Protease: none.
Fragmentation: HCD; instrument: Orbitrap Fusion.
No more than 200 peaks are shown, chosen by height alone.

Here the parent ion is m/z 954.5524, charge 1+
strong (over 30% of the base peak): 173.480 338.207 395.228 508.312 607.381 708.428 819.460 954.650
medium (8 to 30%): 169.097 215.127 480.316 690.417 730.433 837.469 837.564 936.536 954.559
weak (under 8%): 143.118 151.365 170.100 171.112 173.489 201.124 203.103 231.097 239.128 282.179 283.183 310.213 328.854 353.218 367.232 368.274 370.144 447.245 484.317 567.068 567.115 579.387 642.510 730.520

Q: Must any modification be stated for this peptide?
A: Yes. To report: cyclisation to pyroglutamate on the N-terminus.

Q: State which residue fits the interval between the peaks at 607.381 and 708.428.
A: The step is 101.047; threonine (T) has residue mass 101.048 and matches it.

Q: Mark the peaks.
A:
ion	m/z
y4	447.245
y7 +LGL	730.433
b3 +(pyro)-QIL	338.207
b4 +G	395.228
b5 +L	508.312
b6 +V	607.381
b7 +T	708.428
b8 +E	837.469
b7-H2O	690.417
b8-H2O	819.460
a3	310.213
a4	367.232
a5	480.316
a6	579.387
parent-H2O	936.536
int. LG-CO	143.118
int. LG	171.112
int. VT	201.124
int. TE-CO	203.103
int. TE	231.097

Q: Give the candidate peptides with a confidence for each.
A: (pyro)-QILGLVTEV
P(correct): 0.99
Alternative assignments: none

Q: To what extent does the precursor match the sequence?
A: m/z calculated: 954.5506. Resulting error: +1.9 ppm.

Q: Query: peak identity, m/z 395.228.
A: m/z 395.228 is labelled b4, which refers to the first 4 residues (QILG), charge 1+.